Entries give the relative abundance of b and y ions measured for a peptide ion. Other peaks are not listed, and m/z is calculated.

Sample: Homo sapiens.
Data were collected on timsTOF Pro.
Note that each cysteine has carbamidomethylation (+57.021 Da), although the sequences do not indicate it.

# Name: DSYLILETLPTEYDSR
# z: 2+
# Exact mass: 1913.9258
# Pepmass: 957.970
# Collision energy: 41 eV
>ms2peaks
366.130 ... 32 [b3+]
479.214 ... 60 [b4+]
540.241 ... 24 [y4+]
592.298 ... 100 [b5+]
669.284 ... 38 [y5+]
705.382 ... 8 [b6+]
770.332 ... 30 [y6+]
834.424 ... 32 [b7+]
867.384 ... 42 [y7+]
935.472 ... 43 [b8+]
980.468 ... 17 [y8+]
1081.516 ... 26 [y9+]
1210.559 ... 26 [y10+]
1323.643 ... 22 [y11+]
1436.727 ... 32 [y12+]
1538.762 ... 26 [b13+]

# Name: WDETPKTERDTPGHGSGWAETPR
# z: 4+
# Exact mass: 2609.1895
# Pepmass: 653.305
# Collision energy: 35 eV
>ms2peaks
302.114 ... 42 [b2+]
380.193 ... 100 [y6++]
502.262 ... 64 [y4+]
549.260 ... 20 [y10++]
573.299 ... 44 [y5+]
626.297 ... 40 [y12++]
757.350 ... 66 [b13++]
757.352 ... 87 [b6+]
759.378 ... 15 [y6+]
816.400 ... 42 [y7+]
903.432 ... 39 [y8+]
926.416 ... 37 [b17++]
927.430 ... 46 [y17++]
960.453 ... 39 [y9+]
1040.004 ... 27 [y19++]

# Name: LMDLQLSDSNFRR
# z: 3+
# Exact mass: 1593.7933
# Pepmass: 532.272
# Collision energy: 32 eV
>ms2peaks
340.185 ... 100 [y5++]
360.159 ... 53 [b3+]
497.757 ... 54 [y8++]
561.786 ... 50 [y9++]
618.328 ... 63 [y10++]
675.842 ... 53 [y11++]
741.362 ... 37 [y12++]
794.390 ... 30 [y6+]
994.506 ... 34 [y8+]

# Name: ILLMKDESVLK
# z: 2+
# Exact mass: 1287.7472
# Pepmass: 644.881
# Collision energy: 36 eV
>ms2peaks
446.297 ... 47 [y4+]
575.340 ... 68 [y5+]
690.367 ... 100 [y6+]
818.462 ... 52 [y7+]
1062.586 ... 72 [y9+]

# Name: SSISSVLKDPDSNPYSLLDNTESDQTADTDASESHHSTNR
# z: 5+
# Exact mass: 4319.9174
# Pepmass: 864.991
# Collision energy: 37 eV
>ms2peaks
477.242 ... 71 [y4+]
527.737 ... 62 [y9++]
561.288 ... 46 [b6+]
614.300 ... 62 [y5+]
620.769 ... 90 [y11++]
665.828 ... 29 [b13++]
728.806 ... 71 [y13++]
764.325 ... 56 [y14++]
802.467 ... 35 [b8+]
814.848 ... 57 [y15++]
878.878 ... 87 [y16++]
979.907 ... 74 [y18++]
1044.428 ... 100 [y19++]
1225.582 ... 43 [b23++]

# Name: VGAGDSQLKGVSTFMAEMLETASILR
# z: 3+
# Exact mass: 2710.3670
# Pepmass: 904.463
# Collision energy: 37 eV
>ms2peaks
401.287 ... 54 [y3+]
488.319 ... 51 [y4+]
559.356 ... 58 [y5+]
581.810 ... 70 [y10++]
600.815 ... 73 [b13++]
615.273 ... 62 [b7+]
660.404 ... 36 [y6+]
674.349 ... 40 [b14++]
728.357 ... 46 [b8+]
739.869 ... 66 [b15++]
756.383 ... 60 [y13++]
775.388 ... 85 [b16++]
789.446 ... 55 [y7+]
806.907 ... 58 [y14++]
839.909 ... 56 [b17++]
902.531 ... 39 [y8+]
905.429 ... 47 [b18++]
961.971 ... 100 [b19++]
1012.542 ... 39 [b11+]
1026.492 ... 20 [b20++]
1033.571 ... 47 [y9+]
1156.051 ... 50 [b23++]
1162.614 ... 16 [y10+]
1200.622 ... 50 [b13+]
1233.651 ... 7 [y11+]
1347.690 ... 53 [b14+]
1549.768 ... 27 [b16+]

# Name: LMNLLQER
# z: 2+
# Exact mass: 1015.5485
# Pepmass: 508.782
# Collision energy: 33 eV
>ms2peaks
245.132 ... 9 [b2+]
304.162 ... 47 [y2+]
432.220 ... 100 [y3+]
472.259 ... 52 [b4+]
545.304 ... 25 [y4+]
658.388 ... 73 [y5+]
772.431 ... 53 [y6+]
903.472 ... 63 [y7+]

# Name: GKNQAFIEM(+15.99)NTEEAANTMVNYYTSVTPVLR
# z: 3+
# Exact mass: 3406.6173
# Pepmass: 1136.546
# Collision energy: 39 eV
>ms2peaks
387.271 ... 35 [y3+]
484.324 ... 91 [y4+]
585.372 ... 64 [y5+]
759.415 ... 48 [b7+]
771.472 ... 47 [y7+]
790.357 ... 72 [b14++]
872.520 ... 76 [y8+]
998.941 ... 100 [b18++]
1035.583 ... 86 [y9+]
1048.475 ... 58 [b19++]
1187.028 ... 46 [b21++]
1319.083 ... 54 [b23++]
1412.134 ... 73 [b25++]
1542.798 ... 34 [y13+]

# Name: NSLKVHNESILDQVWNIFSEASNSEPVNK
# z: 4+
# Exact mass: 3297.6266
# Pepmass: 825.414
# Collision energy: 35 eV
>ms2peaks
437.717 ... 47 [y8++]
457.277 ... 58 [y4+]
505.257 ... 53 [b9++]
561.799 ... 72 [b10++]
586.320 ... 35 [y5+]
654.807 ... 47 [y12++]
673.352 ... 45 [y6+]
675.854 ... 66 [b12++]
739.884 ... 56 [b13++]
789.418 ... 51 [b14++]
874.427 ... 37 [y8+]
922.474 ... 58 [b8+]
939.479 ... 66 [b16++]
945.464 ... 100 [y9+]
996.021 ... 57 [b17++]
1074.506 ... 33 [y10+]
1122.590 ... 60 [b10+]
1161.538 ... 52 [y11+]
1213.111 ... 55 [b21++]
1308.607 ... 15 [y12+]

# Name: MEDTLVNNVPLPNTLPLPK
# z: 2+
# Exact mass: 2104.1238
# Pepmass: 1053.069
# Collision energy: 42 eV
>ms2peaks
244.166 ... 100 [y2+]
454.302 ... 65 [y4+]
477.165 ... 21 [b4+]
590.249 ... 41 [b5+]
689.317 ... 49 [b6+]
1089.667 ... 37 [y10+]
1188.735 ... 57 [y11+]